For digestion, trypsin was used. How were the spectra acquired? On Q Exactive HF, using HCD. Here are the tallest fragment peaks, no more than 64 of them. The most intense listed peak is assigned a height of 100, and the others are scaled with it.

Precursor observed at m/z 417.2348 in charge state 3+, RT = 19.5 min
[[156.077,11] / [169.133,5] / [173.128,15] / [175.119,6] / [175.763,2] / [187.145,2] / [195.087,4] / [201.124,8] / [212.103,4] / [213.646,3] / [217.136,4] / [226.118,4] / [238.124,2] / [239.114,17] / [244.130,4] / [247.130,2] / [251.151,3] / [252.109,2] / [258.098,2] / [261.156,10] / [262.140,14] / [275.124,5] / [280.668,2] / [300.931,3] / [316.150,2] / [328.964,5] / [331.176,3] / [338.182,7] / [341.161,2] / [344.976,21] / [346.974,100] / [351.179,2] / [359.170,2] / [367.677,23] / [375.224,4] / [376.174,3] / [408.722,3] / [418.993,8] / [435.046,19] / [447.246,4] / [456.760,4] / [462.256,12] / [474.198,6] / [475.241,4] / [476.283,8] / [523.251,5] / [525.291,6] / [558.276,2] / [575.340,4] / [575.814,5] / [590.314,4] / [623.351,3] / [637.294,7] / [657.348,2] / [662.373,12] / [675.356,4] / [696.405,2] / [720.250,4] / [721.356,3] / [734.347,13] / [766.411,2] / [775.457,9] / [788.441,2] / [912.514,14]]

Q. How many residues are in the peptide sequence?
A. The peptide has 11 residues.

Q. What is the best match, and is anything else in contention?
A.
1. VTHHLSISLDK [99%]

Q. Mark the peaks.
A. 173.128 a2 | 201.124 b2 | 238.124 b4(2+) | 244.130 y2-H2O | 262.140 y2 | 316.150 internal SLD | 338.182 b3 | 375.224 y3 | 376.174 internal THH | 447.246 a4 | 456.760 y8(2+) | 462.256 y4 | 475.241 b4 | 525.291 y9(2+) | 575.340 y5 | 575.814 y10(2+) | 657.348 b6-H2O | 662.373 y6 | 675.356 b6 | 775.457 y7 | 788.441 b7 | 912.514 y8